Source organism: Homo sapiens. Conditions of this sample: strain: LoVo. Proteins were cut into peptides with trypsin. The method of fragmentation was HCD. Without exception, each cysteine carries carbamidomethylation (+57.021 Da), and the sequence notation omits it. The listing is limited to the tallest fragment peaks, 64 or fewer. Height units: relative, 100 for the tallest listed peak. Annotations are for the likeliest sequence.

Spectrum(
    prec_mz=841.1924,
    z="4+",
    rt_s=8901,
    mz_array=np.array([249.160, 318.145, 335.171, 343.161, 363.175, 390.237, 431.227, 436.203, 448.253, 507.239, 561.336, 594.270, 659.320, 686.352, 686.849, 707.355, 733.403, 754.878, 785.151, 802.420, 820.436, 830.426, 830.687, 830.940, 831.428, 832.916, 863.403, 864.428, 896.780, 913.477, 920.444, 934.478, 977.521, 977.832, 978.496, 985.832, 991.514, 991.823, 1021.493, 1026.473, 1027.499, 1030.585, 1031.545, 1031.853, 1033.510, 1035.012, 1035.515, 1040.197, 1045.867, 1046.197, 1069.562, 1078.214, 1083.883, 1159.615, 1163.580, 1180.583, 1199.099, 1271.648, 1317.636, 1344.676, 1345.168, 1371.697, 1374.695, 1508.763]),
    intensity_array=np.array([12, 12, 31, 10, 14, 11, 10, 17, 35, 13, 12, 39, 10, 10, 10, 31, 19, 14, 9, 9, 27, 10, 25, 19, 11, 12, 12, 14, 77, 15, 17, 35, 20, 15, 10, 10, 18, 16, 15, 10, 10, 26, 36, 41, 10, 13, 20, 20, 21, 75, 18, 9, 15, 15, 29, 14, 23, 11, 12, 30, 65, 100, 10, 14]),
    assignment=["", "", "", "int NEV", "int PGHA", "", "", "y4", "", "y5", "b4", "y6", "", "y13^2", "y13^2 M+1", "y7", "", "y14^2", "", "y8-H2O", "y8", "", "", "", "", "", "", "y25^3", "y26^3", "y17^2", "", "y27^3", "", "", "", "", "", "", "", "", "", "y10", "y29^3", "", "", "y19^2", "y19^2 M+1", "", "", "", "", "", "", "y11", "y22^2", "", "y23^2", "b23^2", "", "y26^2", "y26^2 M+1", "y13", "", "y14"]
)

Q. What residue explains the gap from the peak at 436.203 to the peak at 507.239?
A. The peaks are 71.036 apart, matching alanine (A) with residue mass 71.037.

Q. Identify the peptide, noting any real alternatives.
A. (carb)-ILYKLPGHAGSINEVAFHPDEPIIISASSDK 95%

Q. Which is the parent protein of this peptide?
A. U5 small nuclear ribonucleoprotein 40 kDa protein (SNRNP40, Q96DI7), residues 319 to 349.

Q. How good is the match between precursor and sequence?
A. The m/z calculates to 841.1911, so the error is +1.5 ppm.

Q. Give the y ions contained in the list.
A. y4, y5, y6, y7, y8, y10, y11, y13, y14, y17, y19, y22, y23, y25, y26, y27 and y29.